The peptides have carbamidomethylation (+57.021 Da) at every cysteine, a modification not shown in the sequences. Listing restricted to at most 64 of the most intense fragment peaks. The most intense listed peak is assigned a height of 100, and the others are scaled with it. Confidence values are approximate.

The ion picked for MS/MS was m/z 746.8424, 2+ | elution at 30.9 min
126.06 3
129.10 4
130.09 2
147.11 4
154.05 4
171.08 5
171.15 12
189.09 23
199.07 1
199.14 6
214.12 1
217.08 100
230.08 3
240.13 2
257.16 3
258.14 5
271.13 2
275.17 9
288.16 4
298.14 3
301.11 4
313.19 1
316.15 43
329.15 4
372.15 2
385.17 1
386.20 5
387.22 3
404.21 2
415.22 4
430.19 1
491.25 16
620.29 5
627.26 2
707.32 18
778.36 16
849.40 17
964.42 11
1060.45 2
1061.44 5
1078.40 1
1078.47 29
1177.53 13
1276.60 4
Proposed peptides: {"SEVVNDATSEGEQK": "99%"}
Formula: C59H97N17O28; Calculated monoisotopic mass: 1491.6689 Da; Cleavages seen: 9 of 13; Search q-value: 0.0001
Assigned peaks:
m/z 129.10: y1-H2O
m/z 130.09: y1-NH3
m/z 147.11: y1
m/z 171.15: int. VV-CO
m/z 189.09: a2
m/z 199.07: b2-H2O
m/z 199.14: int. VV
m/z 214.12: int. VN
m/z 217.08: b2
m/z 230.08: int. ND
m/z 257.16: y2-H2O
m/z 258.14: y2-NH3
m/z 275.17: y2
m/z 288.16: a3
m/z 298.14: b3-H2O
m/z 301.11: int. NDA
m/z 313.19: int. VVN
m/z 316.15: b3
m/z 329.15: int. VND
m/z 386.20: y3-H2O
m/z 387.22: a4
m/z 404.21: y3
m/z 415.22: b4
m/z 627.26: b6-NH3
m/z 778.36: y7
m/z 849.40: y8
m/z 964.42: y9
m/z 1060.45: y10-H2O
m/z 1061.44: y10-NH3
m/z 1078.47: y10
m/z 1177.53: y11
m/z 1276.60: y12

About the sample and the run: The proteins were cleaved with trypsin. Recorded on Q Exactive.